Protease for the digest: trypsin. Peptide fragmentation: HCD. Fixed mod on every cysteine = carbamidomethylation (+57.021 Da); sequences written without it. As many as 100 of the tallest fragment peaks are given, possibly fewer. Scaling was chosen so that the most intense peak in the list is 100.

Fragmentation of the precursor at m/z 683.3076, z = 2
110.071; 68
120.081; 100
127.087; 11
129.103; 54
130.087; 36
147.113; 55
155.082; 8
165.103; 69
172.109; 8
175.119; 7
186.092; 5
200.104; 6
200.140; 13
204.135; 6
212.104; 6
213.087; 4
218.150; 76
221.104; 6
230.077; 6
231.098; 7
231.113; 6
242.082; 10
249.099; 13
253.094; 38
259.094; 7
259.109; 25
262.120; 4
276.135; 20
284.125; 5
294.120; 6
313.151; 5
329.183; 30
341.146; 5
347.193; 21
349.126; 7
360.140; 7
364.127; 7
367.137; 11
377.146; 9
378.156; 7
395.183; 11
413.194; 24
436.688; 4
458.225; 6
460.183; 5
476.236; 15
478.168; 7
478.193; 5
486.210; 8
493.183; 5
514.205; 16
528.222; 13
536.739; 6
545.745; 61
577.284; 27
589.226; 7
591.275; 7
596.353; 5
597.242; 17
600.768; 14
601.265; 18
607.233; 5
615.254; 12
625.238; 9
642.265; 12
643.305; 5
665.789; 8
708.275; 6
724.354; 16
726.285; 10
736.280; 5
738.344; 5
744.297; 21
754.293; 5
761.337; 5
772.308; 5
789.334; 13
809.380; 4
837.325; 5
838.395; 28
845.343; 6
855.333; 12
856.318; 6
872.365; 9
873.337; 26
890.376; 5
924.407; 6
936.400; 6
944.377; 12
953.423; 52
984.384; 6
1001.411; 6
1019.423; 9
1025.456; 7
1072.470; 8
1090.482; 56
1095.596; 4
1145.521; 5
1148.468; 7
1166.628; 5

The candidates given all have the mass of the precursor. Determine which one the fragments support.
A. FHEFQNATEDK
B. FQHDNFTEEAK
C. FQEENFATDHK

B, namely FQHDNFTEEAK. Matches (b and y ions) = 1 for A, 18 for B and 4 for C.

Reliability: 99%
Peaks accounted for: {"immonium F": 120.08, "y2": 218.15, "immonium H": 110.07, "y9^2": 545.75, "y9": 1090.48, "y1": 147.11, "y1-H2O": 129.10, "y8": 953.42, "HD internal": 253.09, "y1-NH3": 130.09, "y3-H2O": 329.18, "y7": 838.40, "y5": 577.28, "b2-NH3": 259.11, "b3": 413.19, "y3": 347.19, "b2": 276.14, "y10-NH3^2": 601.27, "HDNF internal": 514.21, "y6": 724.35, "y4": 476.24, "y10-H2O^2": 600.77, "y2-H2O": 200.14, "b4": 528.22, "b6": 789.33, "b5": 642.27, "b3-H2O": 395.18, "HDN internal": 367.14, "DNF internal": 377.15, "b5-NH3": 625.24, "b8": 1019.42, "b7-H2O": 872.37, "y9-H2O": 1072.47, "EE internal": 259.09, "b9": 1148.47, "TEE internal": 360.14, "TE internal": 231.10, "y4-H2O": 458.23, "DN internal": 230.08, "y9-H2O^2": 536.74, "b8-H2O": 1001.41, "y8-NH3": 936.40, "a6": 761.34, "b7": 890.38, "DNFT internal": 478.19, "b6-NH3": 772.31, "NF internal": 262.12, "TE-H2O internal": 213.09, "b7-H2O^2": 436.69}